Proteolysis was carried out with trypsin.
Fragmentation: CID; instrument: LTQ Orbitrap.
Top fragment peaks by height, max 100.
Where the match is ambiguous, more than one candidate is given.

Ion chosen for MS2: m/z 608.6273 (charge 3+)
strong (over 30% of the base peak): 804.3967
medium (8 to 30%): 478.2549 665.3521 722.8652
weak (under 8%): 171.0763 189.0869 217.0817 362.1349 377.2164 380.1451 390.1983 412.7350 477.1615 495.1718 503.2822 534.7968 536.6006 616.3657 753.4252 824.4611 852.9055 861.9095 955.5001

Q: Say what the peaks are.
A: a2 189.0869, b2 217.0817, b3-H2O 362.1349, y6++ 377.2164, b3 380.1451, y3 390.1983, y7++ 412.7350, b4-H2O 477.1615, y8++ 478.2549, b4 495.1718, y4 503.2822, y9++ 534.7968, y13+++ 536.6006, y5 616.3657, y11++ 665.3521, y12++ 722.8652, y6 753.4252, y13++ 804.3967, y7 824.4611, y14-H2O++ 852.9055, y14++ 861.9095, y8 955.5001

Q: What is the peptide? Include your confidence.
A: {"TDYDNFLMAHLINEK": "high, 99%"}